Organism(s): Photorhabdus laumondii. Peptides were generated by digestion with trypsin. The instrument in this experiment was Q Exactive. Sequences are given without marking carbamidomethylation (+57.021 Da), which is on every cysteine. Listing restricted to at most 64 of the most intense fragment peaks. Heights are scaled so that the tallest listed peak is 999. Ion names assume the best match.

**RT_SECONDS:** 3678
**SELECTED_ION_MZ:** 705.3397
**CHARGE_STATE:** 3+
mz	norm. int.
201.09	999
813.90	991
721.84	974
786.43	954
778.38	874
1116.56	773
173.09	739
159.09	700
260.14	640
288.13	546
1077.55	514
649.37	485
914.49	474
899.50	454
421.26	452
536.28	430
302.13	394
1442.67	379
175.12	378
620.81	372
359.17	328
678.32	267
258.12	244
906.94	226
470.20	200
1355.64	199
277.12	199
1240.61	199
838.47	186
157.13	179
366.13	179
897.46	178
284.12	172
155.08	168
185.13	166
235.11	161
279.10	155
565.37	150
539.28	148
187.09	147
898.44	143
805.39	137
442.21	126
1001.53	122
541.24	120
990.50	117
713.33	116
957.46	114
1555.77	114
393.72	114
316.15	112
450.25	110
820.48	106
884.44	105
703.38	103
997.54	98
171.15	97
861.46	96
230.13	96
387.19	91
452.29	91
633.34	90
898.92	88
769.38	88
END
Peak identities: int AL-CO (157.13), immonium W (159.09), a(2) (173.09), y(1) (175.12), int AL (185.13), b(2) (201.09), int WA-CO (230.13), int WA (258.12), int TW-CO (260.14), int DY (279.10), b(3)-H2O (284.12), int TW (288.13), b(3) (302.13), int LSD (316.15), int TWA (359.17), int SDY (366.13), int ALSD (387.19), y(6)(2+) (393.72), y(3) (421.26), b(4)-H2O (470.20), y(4) (536.28), y(8)(2+) (539.28), b(5)-H2O (541.24), y(9)(2+) (620.81), y(5) (649.37), y(10)(2+) (678.32), y(11)-NH3(2+) (713.33), y(11)(2+) (721.84), y(12)(2+) (778.38), y(6) (786.43), y(13)-NH3(2+) (805.39), y(13)(2+) (813.90), y(7)-NH3 (897.46), y(14)(2+) (906.94), y(7) (914.49), y(15)(2+) (957.46), y(8) (1077.55), y(9) (1240.61), y(10) (1355.64), y(11) (1442.67), y(12) (1555.77)
Putative peptide: AETWALSDYYQHLDFVR 99%
Theoretical neutral mass: 2112.9905 Da | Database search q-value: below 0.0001 | Protein match: 7-cyano-7-deazaguanine synthase (queC, Q7N0M0) | Precursor neutral mass: 2112.997 Da